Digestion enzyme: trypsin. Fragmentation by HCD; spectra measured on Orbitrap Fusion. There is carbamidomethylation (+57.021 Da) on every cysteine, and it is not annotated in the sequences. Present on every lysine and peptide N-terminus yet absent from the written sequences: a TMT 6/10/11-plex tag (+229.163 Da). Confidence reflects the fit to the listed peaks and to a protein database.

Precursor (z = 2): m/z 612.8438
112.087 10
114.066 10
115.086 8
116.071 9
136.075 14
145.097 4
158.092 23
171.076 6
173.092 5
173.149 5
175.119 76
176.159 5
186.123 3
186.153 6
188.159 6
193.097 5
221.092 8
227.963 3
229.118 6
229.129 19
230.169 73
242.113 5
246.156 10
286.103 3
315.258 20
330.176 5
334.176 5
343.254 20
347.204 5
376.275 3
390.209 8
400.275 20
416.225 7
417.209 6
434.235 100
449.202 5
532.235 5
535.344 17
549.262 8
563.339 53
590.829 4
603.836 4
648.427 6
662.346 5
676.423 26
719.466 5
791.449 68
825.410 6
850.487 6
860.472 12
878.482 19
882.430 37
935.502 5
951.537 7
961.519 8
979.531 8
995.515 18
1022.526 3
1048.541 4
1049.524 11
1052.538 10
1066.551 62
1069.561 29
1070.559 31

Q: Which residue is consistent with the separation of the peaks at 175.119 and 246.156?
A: Delta = 71.037; match: alanine (A) (residue mass 71.037).

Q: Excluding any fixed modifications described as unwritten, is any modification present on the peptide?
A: No, nothing to report.

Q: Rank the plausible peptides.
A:
#1 LGYLDSTAR, confident, 99%

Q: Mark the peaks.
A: immonium R-NH3 (112.087), immonium Y (136.075), internal TA-CO (145.097), y1-NH3 (158.092), internal TA (173.092), y1 (175.119), internal GY-CO (193.097), internal GY (221.092), internal LD (229.118), y2-NH3 (229.129), tag ion (230.169), y2 (246.156), a1 (315.258), y3-NH3 (330.176), internal GYL (334.176), b1 (343.254), y3 (347.204), b2 (400.275), y4-H2O (416.225), y4-NH3 (417.209), y4 (434.235), internal GYLD (449.202), y5-NH3 (532.235), a3 (535.344), y5 (549.262), b3 (563.339), p-H2O++ (603.836), a4 (648.427), y6 (662.346), b4 (676.423), b5 (791.449), y7 (825.410), a6 (850.487), b6-H2O (860.472), b6 (878.482), y8 (882.430), a7 (951.537), b7-H2O (961.519), b7 (979.531)

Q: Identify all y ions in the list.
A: y1, y2, y3, y4, y5, y6, y7 and y8.

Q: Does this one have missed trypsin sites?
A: There are none.